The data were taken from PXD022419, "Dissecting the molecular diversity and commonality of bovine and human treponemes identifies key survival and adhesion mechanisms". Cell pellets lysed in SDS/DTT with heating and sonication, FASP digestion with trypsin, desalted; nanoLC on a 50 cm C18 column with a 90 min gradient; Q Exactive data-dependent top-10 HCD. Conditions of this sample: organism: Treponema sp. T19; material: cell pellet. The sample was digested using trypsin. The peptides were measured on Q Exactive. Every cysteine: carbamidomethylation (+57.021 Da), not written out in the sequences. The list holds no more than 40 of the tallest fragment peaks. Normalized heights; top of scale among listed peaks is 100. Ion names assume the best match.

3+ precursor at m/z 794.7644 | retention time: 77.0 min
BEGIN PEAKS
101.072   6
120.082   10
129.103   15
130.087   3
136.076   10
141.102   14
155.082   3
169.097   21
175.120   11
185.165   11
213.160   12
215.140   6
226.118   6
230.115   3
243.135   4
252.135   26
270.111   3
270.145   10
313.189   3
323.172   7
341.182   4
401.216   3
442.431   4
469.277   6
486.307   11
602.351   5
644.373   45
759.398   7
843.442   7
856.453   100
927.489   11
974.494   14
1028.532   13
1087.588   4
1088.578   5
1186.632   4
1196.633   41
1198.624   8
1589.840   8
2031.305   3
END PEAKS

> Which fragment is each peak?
{"y1": 175.120, "y4": 486.307, "y6": 644.373, "y7": 759.398, "y8": 856.453, "y9": 927.489, "y10": 1028.532, "y12": 1196.633, "b8": 843.442, "b9": 974.494, "b10": 1087.588, "b11": 1186.632, "y4-NH3": 469.277, "internal PA-CO": 141.102, "internal PA": 169.097, "internal IV-CO": 185.165, "internal IV": 213.160, "internal LT": 215.140, "internal TQ": 230.115, "internal PAT-H2O": 252.135, "internal PAT": 270.145, "internal PATA": 341.182, "immonium Q": 101.072}

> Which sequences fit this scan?
1. VKTQGLTDMIVPATAPDGTPITR (99%)

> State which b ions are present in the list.
b8, b9, b10 and b11.